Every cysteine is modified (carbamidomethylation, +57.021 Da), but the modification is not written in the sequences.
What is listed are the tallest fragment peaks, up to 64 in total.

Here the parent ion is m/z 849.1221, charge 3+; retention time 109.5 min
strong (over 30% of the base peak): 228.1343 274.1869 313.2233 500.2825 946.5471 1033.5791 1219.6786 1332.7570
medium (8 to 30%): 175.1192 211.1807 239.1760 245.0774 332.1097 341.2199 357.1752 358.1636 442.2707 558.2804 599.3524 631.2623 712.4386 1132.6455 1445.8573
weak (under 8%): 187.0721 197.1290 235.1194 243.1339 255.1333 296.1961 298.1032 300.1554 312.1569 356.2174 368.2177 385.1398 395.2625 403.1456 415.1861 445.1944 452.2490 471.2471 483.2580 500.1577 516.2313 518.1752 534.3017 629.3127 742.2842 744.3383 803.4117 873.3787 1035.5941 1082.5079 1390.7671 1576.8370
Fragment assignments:
y4: 500.2825
b3: 228.1343
y11: 1219.6786
y8: 946.5471
y9: 1033.5791
y2: 274.1869
a4: 313.2233
y12: 1332.7570
y5: 599.3524
y10: 1132.6455
y1: 175.1192
y13: 1445.8573
y6: 712.4386
internal ED: 245.0774
internal LED: 358.1636
internal SDE: 332.1097
b4: 341.2199
internal PH: 235.1194
internal SDEL: 445.1944
internal LE: 243.1339
internal GLE: 300.1554
internal DELL: 471.2471
b11-H2O: 1082.5079
internal DA: 187.0721
internal EDAS: 403.1456
y4-NH3: 483.2580
b5-H2O: 452.2490
internal ELL: 356.2174
internal VP: 197.1290
Best candidate: GIGLEDASDELLLSVSPHLVPEVR [very high, 99%]
Error: +0.4 ppm
Explained intensity: 83%
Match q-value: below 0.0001
Protein match: Argininosuccinate lyase (argH, A0AAD3X464)
Observed mass: 2544.344 Da
Residues the ladder does not order: G1-G3, E5-L11, P17-H18, P21-E22

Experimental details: Sampled organism(s): Microbacterium sp. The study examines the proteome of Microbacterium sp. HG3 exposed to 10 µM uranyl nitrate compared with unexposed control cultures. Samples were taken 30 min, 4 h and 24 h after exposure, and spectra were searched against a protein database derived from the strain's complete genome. Conditions of this sample: strain: HG3. The sample was digested using trypsin. Instrument of acquisition: Q Exactive HF.